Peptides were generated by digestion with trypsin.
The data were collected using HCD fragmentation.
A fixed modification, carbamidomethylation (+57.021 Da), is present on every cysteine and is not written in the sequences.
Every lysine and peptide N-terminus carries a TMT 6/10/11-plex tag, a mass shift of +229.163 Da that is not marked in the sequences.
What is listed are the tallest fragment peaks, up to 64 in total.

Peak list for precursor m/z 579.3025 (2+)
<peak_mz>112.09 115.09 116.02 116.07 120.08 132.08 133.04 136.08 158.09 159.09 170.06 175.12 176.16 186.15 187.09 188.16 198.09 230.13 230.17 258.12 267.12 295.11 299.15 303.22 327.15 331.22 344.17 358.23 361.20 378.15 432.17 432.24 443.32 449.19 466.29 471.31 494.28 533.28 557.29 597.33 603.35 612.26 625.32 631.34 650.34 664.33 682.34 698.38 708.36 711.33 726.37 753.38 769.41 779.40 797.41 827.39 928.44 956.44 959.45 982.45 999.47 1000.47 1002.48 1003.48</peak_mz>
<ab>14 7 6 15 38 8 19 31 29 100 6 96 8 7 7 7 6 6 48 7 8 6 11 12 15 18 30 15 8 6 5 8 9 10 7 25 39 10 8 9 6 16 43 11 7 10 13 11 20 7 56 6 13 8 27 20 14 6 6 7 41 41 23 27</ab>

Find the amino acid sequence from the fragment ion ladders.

At charge 2+, a precursor m/z of 579.3025 gives a neutral mass of 1156.590 Da.

y fragments, read from the C-terminus, starting with one water and one proton (19.018):
y1 175.12: +156.10 = R
y2 361.20: +186.08 = W
y3 432.24: +71.04 = A
y4 533.28: +101.04 = T
y5 664.33: +131.05 = M
y6 827.39: +163.06 = Y
Intact peptide (MH+) less the final y ion: 330.21 = T with the terminal +229.16

Series: b; read from: N-terminus; start: a proton (1.007):
b1 331.22: +330.21 = T with the terminal +229.16
b2 494.28: +163.06 = Y
b3 625.32: +131.04 = M
b4 726.37: +101.05 = T
b5 797.41: +71.04 = A
Final b -> MH+ less water: 342.18 = maybe R + W; order not shown

Sequence matched: TYMTAWR (theoretical mass 1156.590 Da).

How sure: confident
Fragment ions:
159.09 → immonium W
175.12 → y1
726.37 → b4
230.17 → cleaved tag
625.32 → b3
494.28 → b2
136.08 → immonium Y
344.17 → y2-NH3
158.09 → y1-NH3
797.41 → b5
827.39 → y6
708.36 → b4-H2O
331.22 → b1
112.09 → immonium R-NH3
769.41 → a5
303.22 → a1
698.38 → a4
664.33 → y5
533.28 → y4
597.33 → a3
361.20 → y2
267.12 → internal-YM-CO
432.24 → y3
779.40 → b5-H2O
466.29 → a2
258.12 → internal-AW
230.13 → internal-AW-CO
295.11 → internal-YM